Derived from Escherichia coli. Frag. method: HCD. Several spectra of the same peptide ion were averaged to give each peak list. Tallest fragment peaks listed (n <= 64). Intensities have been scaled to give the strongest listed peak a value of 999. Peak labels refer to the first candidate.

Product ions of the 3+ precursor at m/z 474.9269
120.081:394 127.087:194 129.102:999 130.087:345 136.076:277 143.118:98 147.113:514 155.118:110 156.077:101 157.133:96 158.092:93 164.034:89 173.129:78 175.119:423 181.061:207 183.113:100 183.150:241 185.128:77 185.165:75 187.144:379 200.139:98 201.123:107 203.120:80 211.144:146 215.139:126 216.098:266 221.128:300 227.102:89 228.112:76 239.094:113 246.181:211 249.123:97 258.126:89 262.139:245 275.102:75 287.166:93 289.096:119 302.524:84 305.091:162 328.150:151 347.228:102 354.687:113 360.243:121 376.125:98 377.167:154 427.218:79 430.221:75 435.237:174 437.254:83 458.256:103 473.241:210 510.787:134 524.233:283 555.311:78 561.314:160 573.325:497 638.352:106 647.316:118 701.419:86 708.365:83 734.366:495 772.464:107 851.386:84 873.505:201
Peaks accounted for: 147.11 (y1 +K); 246.18 (y2 +V); 347.23 (y3 +T); 573.33 (y5 +PE); 287.17 (y5++); 701.42 (y6 +K); 772.46 (y7 +A); 873.51 (y8 +T); 437.25 (y8++); 510.79 (y9++ +F); 561.31 (y10++ +T); 129.10 (y1-H2O); 130.09 (y1-NH3); 458.26 (y4-H2O); 555.31 (y5-H2O); 328.15 (int. PET); 427.22 (int. PETV); 120.08 (imm F)
Likeliest peptide: (+42.01)-MKTFTAKPETVK [95%]; MK(+42.01)TFTAKPETVK [5%]
Modified residues: acetylation on the N-terminus
Chemical formula: C64H107N15O19S
Bonds covered: 9 of 11
Protein match: Large ribosomal subunit protein uL13 (rplM, P0AA10)
Taxon: Escherichia coli